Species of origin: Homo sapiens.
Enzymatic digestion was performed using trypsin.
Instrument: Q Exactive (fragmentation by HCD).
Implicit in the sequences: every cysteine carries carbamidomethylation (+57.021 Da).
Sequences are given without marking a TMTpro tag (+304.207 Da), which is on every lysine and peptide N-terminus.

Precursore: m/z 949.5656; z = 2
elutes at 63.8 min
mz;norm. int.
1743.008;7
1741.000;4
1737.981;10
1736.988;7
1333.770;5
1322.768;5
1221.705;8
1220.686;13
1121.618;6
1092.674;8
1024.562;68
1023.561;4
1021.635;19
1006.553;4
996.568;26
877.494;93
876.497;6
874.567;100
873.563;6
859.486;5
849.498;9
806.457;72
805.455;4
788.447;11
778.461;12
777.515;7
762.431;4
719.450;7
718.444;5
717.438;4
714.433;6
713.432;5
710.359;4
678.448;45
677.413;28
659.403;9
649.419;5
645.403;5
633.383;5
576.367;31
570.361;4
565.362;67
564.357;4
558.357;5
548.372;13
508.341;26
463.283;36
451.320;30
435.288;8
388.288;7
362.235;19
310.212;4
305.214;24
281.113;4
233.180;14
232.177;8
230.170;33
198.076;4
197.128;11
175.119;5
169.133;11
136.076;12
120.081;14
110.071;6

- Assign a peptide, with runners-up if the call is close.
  {"GTLTEAFPVLGGK": "high, 99%"}

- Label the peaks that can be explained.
  874.567	y6
877.494	b6
806.457	b5
1024.562	b7
565.362	y3
678.448	y4
463.283	b2
576.367	b3
451.320	y1
677.413	b4
508.341	y2
996.568	a7
305.214	whole tag
362.235	b1
1021.635	y7
120.081	F immonium
1220.686	b9
548.372	a3
778.461	a5
788.447	b5-H2O
197.128	PV internal
169.133	PV-CO internal
849.498	a6
659.403	b4-H2O
1221.705	y9
1092.674	y8
435.288	a2
777.515	y5
1121.618	b8
859.486	b6-H2O
1333.770	b10
649.419	a4
558.357	b3-H2O
1322.768	y10
1006.553	b7-H2O
310.212	PVL internal

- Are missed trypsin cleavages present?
  No, none.

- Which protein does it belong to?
  Tripeptidyl-peptidase 2 (TPP2, P29144), residues 716 to 728.